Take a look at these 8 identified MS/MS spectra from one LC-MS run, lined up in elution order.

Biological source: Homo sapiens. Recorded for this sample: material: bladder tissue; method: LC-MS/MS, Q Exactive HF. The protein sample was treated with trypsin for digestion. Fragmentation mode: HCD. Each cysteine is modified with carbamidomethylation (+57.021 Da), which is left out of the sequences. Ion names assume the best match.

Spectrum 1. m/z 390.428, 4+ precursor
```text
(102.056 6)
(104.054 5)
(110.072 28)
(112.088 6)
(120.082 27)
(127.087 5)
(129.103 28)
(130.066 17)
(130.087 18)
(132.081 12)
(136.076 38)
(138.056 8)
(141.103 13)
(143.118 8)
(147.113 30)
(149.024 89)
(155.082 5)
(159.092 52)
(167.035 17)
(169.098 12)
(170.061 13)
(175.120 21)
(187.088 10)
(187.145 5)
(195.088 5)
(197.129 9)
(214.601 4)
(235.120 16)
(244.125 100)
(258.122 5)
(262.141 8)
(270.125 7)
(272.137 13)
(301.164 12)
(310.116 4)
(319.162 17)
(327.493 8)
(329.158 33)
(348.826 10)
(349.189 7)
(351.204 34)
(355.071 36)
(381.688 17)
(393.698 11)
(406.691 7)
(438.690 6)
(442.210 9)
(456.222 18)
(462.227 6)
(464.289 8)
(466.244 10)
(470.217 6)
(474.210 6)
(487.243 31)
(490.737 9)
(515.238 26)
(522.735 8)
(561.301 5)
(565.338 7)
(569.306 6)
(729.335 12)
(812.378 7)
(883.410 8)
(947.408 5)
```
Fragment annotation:
- 147.11: y1
- 262.14: y2
- 319.16: y3
- 456.22: y4
- 569.31: y5
- 729.34: y6
- 438.69: y7^2
- 947.41: y8
- 474.21: y8^2
- 522.74: y9^2
- 348.83: y9^3
- 272.14: b2
- 329.16: b3
- 515.24: b4
- 258.12: b4^2
- 129.10: y1-H2O
- 130.09: y1-NH3
- 812.38: y7-CH4SO
- 406.69: y7-CH4SO^2
- 883.41: y8-CH4SO
- 442.21: y8-CH4SO^2
- 490.74: y9-CH4SO^2
- 301.16: a3
- 487.24: a4
- 141.10: PA-CO internal
- 169.10: PA internal
- 195.09: HG internal
- 310.12: HGD internal
- 104.05: immonium M
- 110.07: immonium H
- 112.09: immonium R-NH3
- 159.09: immonium W
Assignment: RDGWPAM(ox)CIHGDK 99%
Modifications: oxidation on M7 | Formula: C65H99N21O20S2 | Matched intensity: 44% | Cleavages seen: 11 of 12 | Protein: Probable ATP-dependent RNA helicase DDX17 (DDX17, Q92841) | Taxon: Homo sapiens

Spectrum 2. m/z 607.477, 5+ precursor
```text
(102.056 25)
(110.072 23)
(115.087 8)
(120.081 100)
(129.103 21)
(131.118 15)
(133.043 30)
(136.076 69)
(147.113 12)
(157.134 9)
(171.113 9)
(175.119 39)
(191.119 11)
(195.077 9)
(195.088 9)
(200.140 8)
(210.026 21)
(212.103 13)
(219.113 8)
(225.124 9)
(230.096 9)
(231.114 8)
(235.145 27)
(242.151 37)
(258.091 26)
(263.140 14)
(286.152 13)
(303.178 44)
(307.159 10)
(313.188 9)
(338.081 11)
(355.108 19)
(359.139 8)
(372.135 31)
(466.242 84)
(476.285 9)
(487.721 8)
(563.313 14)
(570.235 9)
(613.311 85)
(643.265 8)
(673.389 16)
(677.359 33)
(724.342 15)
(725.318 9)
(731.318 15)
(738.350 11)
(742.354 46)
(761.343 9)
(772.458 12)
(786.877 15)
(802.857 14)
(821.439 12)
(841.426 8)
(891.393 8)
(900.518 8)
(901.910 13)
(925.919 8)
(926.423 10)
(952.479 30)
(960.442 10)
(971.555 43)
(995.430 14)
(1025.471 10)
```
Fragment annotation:
- 175.12: y1
- 303.18: y2
- 466.24: y3
- 613.31: y4
- 307.16: y4^2
- 742.35: y5
- 841.43: y6
- 738.35: y12^2
- 786.88: y13^2
- 212.10: b2
- 372.14: b3
- 570.24: b5
- 731.32: b19^3
- 286.15: y2-NH3
- 724.34: y5-H2O
- 195.08: b2-NH3
- 355.11: b3-NH3
- 230.10: PC-CO internal
- 258.09: PC internal
- 359.14: CPT internal
- 102.06: immonium E
- 110.07: immonium H
- 120.08: immonium F
- 133.04: immonium C(cam)
- 136.08: immonium Y
Assignment: NPCPTPPYHHQMPPPHSDTVEFYQR picked at isotope +1 90%
Modifications: only the fixed ones | Formula: C135H190N38O39S2 | Matched intensity: 58% | Cleavages seen: 11 of 24 | Protein: CCR4-NOT transcription complex subunit 3 (CNOT3, O75175) | Taxon: Homo sapiens

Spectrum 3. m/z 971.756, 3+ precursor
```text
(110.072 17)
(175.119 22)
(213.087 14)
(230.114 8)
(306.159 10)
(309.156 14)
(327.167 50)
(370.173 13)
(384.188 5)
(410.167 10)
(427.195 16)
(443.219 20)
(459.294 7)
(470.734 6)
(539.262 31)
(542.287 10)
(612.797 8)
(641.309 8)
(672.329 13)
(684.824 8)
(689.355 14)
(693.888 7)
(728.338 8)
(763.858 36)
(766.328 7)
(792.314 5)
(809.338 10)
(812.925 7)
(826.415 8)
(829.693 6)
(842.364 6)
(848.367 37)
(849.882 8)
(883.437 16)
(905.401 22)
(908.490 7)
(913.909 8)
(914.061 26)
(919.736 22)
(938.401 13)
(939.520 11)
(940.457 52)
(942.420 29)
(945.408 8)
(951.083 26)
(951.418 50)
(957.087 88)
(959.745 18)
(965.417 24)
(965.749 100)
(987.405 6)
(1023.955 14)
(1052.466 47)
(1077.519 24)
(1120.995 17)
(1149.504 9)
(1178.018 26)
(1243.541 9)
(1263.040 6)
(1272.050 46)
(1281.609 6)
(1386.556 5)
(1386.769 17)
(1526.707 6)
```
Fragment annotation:
- 175.12: y1
- 306.16: y2
- 443.22: y3
- 542.29: y4
- 689.36: y5
- 826.42: y6
- 883.44: y7
- 940.46: y8
- 470.73: y8^2
- 1077.52: y9
- 539.26: y9^2
- 612.80: y10^2
- 1281.61: y11
- 641.31: y11^2
- 684.82: y12^2
- 728.34: y13^2
- 1526.71: y14
- 763.86: y14^2
- 849.88: y16^2
- 913.91: y18^2
- 942.42: y19^2
- 1023.96: y20^2
- 1052.47: y21^2
- 1121.00: y22^2
- 1149.50: y23^2
- 1178.02: y24^2
- 1243.54: y25^2
- 1272.05: y26^2
- 848.37: y26^3
- 987.41: b21^2
- 672.33: y5-NH3
- 905.40: y18-NH3^2
- 1263.04: y26-H2O^2
- 965.75: p-H2O^3
- 110.07: immonium H
Assignment: (ac)-DGRGMGGHGYGGAGDASSGFHGGHFVHMR 99%
Modifications: acetylation on the N-terminus | Formula: C122H173N43O38S2 | Matched intensity: 59% | Cleavages seen: 24 of 28 | Protein: Heterogeneous nuclear ribonucleoprotein H3 (HNRNPH3, P31942) | Taxon: Homo sapiens

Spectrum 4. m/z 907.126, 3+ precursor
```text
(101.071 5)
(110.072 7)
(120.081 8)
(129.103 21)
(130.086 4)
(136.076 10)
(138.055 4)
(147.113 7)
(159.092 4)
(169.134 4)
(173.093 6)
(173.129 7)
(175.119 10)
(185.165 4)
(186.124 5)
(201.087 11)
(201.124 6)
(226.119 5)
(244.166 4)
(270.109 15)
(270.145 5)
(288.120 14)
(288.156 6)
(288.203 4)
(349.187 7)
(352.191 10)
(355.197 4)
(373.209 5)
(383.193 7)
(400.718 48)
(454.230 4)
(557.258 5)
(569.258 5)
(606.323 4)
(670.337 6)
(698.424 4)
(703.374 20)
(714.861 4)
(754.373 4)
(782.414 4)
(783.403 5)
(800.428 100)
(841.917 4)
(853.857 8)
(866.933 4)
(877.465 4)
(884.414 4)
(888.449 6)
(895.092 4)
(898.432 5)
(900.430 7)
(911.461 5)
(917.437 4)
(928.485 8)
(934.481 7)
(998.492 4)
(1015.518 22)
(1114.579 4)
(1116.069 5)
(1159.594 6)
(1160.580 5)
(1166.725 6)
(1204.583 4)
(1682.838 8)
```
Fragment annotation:
- 175.12: y1
- 349.19: y3
- 606.32: y6
- 703.37: y7
- 352.19: y7^2
- 800.43: y8
- 400.72: y8^2
- 928.49: y9
- 1015.52: y10
- 1114.58: y11
- 1682.84: y16
- 841.92: y16^2
- 934.48: y18^2
- 1116.07: y21^2
- 1159.59: y22^2
- 201.09: b2
- 288.12: b3
- 782.41: y8-H2O
- 783.40: y8-NH3
- 911.46: y9-NH3
- 998.49: y10-NH3
- 270.11: b3-H2O
- 383.19: b4-H2O
- 557.26: b6-H2O
- 670.34: b7-H2O
- 173.09: a2
- 173.13: SI-CO internal
- 186.12: GK internal
- 201.12: SI internal
- 226.12: PQ internal
- 270.15: SIS-H2O internal
- 288.16: SIS internal
- 355.20: PGSL internal
- 454.23: PQLD internal
- 569.26: PQLDD internal
- 101.07: immonium Q
- 136.08: immonium Y
Assignment: AESISSLYGKPQLDDVSQPPGSLSSR picked at isotope +1 90%
Modifications: none | Formula: C116H188N32O43 | Matched intensity: 73% | Cleavages seen: 14 of 25 | Protein: Ribosomal protein S6 kinase delta-1 (RPS6KC1, Q96S38) | Taxon: Homo sapiens

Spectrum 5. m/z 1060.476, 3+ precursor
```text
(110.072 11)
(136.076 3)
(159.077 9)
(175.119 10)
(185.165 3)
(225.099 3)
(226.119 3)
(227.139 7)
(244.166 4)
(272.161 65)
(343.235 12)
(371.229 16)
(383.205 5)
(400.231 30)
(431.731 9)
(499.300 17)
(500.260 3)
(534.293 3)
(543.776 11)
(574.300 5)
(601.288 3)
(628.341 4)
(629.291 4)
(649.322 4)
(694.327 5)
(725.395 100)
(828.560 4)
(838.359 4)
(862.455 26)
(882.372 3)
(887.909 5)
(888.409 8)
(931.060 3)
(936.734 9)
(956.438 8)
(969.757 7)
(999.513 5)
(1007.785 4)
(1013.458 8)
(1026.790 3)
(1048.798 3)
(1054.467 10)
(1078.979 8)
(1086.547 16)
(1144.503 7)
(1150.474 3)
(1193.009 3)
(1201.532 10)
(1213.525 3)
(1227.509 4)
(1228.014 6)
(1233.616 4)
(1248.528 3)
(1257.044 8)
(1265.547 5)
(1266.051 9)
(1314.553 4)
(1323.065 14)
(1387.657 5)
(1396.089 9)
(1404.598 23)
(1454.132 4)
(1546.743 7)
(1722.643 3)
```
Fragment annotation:
- 175.12: y1
- 400.23: y3
- 499.30: y4
- 628.34: y5
- 725.40: y6
- 862.46: y7
- 431.73: y7^2
- 999.51: y8
- 500.26: y8^2
- 1086.55: y9
- 543.78: y9^2
- 601.29: y10^2
- 1387.66: y11
- 694.33: y11^2
- 887.91: y14^2
- 956.44: y15^2
- 1013.46: y16^2
- 1078.98: y17^2
- 1144.50: y18^2
- 1201.53: y19^2
- 1265.55: y20^2
- 1323.07: y21^2
- 1454.13: y23^2
- 969.76: y23^3
- 159.08: b2
- 272.16: b3
- 371.23: b4
- 534.29: b5
- 649.32: b6
- 1404.60: b12
- 1227.51: b20^2
- 383.21: y3-NH3
- 1193.01: y19-NH3^2
- 1257.04: y20-NH3^2
- 1314.55: y21-NH3^2
- 1396.09: y22-NH3^2
- 1150.47: b19-NH3^2
- 244.17: a3
- 343.24: a4
- 1054.47: p-NH3^3
- 225.10: SH internal
- 226.12: PQ internal
- 110.07: immonium H
- 136.08: immonium Y
- 888.41: y14^2 M+1
- 1228.01: b20^2 M+1
- 1266.05: y20^2 M+1
Assignment: TGLVYDQNMMNHCNLWDSHHPEVPQR picked at isotope +1 90%
Modifications: only the fixed ones | Formula: C135H200N42O42S3 | Matched intensity: 88% | Cleavages seen: 21 of 25 | Protein: Protein deacetylase HDAC6 (HDAC6, Q9UBN7) | Taxon: Homo sapiens

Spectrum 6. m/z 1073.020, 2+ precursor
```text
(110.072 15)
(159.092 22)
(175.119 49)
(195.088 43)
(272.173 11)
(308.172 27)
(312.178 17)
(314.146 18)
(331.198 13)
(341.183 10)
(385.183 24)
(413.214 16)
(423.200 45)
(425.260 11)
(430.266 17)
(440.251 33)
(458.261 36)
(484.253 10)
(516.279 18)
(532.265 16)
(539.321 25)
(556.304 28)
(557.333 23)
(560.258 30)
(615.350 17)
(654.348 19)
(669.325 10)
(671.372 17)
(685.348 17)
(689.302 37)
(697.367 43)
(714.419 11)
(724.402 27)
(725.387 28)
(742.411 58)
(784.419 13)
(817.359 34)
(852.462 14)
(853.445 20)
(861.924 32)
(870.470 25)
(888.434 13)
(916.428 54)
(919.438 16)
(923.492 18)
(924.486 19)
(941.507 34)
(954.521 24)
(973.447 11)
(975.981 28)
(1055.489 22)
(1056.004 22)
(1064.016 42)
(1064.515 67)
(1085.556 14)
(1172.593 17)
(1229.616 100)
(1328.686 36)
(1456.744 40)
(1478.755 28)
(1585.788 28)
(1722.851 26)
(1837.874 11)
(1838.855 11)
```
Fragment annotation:
- 175.12: y1
- 312.18: y2
- 425.26: y3
- 556.30: y4
- 685.35: y5
- 784.42: y6
- 954.52: y8
- 1085.56: y9
- 1172.59: y10
- 1229.62: y11
- 1328.69: y12
- 1456.74: y13
- 1585.79: y14
- 1722.85: y15
- 861.92: y15^2
- 1837.87: y16
- 919.44: y16^2
- 975.98: y17^2
- 195.09: b2
- 308.17: b3
- 423.20: b4
- 560.26: b5
- 689.30: b6
- 817.36: b7
- 916.43: b8
- 973.45: b9
- 532.27: a5
- 888.43: a8
- 1064.02: p-H2O^2
- 1064.52: p-NH3^2
- 110.07: immonium H
Assignment: GHLDHEQVGSMGLVEMLHR 99%
Modifications: none | Formula: C90H145N29O28S2 | Matched intensity: 57% | Cleavages seen: 16 of 18 | Protein: WD repeat domain phosphoinositide-interacting protein 4 (WDR45, Q9Y484) | Taxon: Homo sapiens

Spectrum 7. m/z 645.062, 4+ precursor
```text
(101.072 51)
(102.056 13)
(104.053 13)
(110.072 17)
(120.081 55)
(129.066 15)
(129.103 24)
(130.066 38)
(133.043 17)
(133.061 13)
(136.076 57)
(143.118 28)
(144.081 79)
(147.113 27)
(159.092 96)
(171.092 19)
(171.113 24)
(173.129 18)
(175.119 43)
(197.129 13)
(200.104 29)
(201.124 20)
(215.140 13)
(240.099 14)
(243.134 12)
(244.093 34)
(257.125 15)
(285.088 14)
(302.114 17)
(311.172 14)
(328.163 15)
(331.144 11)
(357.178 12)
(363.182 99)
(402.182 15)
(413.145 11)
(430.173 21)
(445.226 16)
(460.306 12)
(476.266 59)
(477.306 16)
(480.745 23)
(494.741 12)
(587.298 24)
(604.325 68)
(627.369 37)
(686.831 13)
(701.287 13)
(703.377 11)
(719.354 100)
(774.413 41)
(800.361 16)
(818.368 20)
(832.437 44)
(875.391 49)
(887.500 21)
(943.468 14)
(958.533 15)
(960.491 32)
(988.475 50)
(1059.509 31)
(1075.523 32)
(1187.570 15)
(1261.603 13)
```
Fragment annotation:
- 175.12: y1
- 363.18: y3
- 476.27: y4
- 604.33: y5
- 719.35: y6
- 832.44: y7
- 960.49: y8
- 1075.52: y9
- 1261.60: y10
- 818.37: b7
- 875.39: b8
- 988.48: b9
- 494.74: b9^2
- 1059.51: b10
- 1187.57: b11
- 587.30: y5-NH3
- 943.47: y8-NH3
- 701.29: b6-H2O
- 800.36: b7-H2O
- 143.12: GL-CO internal
- 171.11: GL internal
- 173.13: TV-CO internal
- 200.10: AQ internal
- 201.12: TV internal
- 244.09: DQ internal
- 257.13: QQ internal
- 302.11: WD internal
- 328.16: AQQ internal
- 357.18: DQL internal
- 430.17: QWD internal
- 101.07: immonium Q
- 102.06: immonium E
- 104.05: immonium M
- 110.07: immonium H
- 136.08: immonium Y
- 159.09: immonium W
Assignment: YTEHSTVGLAQQWDQLDQLGMR picked at isotope +1 90%
Modifications: none | Formula: C111H170N32O37S | Matched intensity: 67% | Cleavages seen: 14 of 21 | Protein: Spectrin alpha chain, non-erythrocytic 1 (SPTAN1, Q13813) | Taxon: Homo sapiens

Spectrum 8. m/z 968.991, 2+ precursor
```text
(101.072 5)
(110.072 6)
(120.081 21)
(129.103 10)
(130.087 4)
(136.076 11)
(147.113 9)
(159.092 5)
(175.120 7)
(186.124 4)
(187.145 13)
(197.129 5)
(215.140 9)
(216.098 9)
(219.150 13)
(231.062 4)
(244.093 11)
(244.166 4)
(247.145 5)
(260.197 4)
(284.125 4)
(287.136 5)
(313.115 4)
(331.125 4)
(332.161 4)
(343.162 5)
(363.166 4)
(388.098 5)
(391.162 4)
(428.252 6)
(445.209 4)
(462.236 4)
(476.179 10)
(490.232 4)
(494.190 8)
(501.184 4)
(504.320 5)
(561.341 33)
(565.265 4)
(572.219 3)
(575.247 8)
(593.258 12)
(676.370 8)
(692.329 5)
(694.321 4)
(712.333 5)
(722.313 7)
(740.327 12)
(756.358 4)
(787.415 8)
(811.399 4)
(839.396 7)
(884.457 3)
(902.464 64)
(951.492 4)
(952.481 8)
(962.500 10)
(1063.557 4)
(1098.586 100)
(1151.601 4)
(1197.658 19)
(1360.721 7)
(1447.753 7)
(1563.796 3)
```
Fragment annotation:
- 147.11: y1
- 260.20: y2
- 504.32: y4
- 561.34: y5
- 676.37: y6
- 902.46: y8
- 1098.59: y10
- 1197.66: y11
- 1360.72: y12
- 1447.75: y13
- 247.15: b2
- 490.23: b5
- 740.33: b7
- 839.40: b8
- 129.10: y1-H2O
- 130.09: y1-NH3
- 884.46: y8-H2O
- 722.31: b7-H2O
- 219.15: a2
- 462.24: a5
- 712.33: a7
- 811.40: a8
- 197.13: VP internal
- 216.10: GAS internal
- 244.09: N(deam)GA internal
- 331.13: N(deam)GAS internal
- 391.16: FN(deam)GA internal
- 120.08: immonium F
- 136.08: immonium Y
Assignment: VFN(deam)GASYVPVPEDGPFLK 99%
Modifications: deamidation on N3 | Formula: C92H133N19O27 | Matched intensity: 66% | Cleavages seen: 11 of 17 | Protein: AP-5 complex subunit mu-1 (AP5M1, Q9H0R1) | Taxon: Homo sapiens